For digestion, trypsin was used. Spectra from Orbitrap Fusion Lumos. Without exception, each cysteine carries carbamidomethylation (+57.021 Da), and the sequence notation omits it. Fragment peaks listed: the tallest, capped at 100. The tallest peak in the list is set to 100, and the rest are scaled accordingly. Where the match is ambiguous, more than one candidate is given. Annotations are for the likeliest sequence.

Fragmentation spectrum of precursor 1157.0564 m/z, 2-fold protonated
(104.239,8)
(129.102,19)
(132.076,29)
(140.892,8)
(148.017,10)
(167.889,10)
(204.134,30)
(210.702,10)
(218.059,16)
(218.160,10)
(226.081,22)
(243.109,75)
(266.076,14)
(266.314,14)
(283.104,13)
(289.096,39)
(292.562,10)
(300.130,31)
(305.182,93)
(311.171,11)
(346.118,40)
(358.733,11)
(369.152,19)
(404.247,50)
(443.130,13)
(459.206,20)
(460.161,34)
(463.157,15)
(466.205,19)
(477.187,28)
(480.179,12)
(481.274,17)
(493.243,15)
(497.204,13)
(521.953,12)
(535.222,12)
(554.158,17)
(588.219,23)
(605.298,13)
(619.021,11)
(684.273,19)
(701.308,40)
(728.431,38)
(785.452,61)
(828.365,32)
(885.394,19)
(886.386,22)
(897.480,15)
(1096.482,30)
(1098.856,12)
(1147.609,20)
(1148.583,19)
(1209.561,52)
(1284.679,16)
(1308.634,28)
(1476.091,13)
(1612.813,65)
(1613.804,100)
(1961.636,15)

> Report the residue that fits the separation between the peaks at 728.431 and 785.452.
The step is 57.021; glycine (G) has residue mass 57.021 and matches it.

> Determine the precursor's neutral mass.
2312.098 Da, the result of (m/z minus 1.00728) times 2.

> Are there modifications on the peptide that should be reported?
No reportable modification.

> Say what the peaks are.
- 204.13: y2 +GK
- 305.18: y3 +T
- 404.25: y4 +V
- 728.43: y7 +PNL
- 785.45: y8 +G
- 1147.61: y11 +SFQ
- 1284.68: y12 +H
- 1612.81: y16
- 243.11: b2 +NQ
- 300.13: b3 +G
- 460.16: b4 +C
- 588.22: b5 +Q
- 701.31: b6 +L
- 129.10: y1-H2O
- 226.08: b2-NH3
- 283.10: b3-NH3
- 443.13: b4-NH3
- 684.27: b6-NH3
- 218.06: internal GC
- 289.10: internal CQ
- 346.12: internal QGC
- 369.15: internal GSSH
- 459.21: internal GCQL
- 466.21: internal PGSSH
- 1613.80: y16 M+1

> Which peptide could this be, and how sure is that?
NQGCQLPGSSHSFQGPNLVTGK
Reliability: very high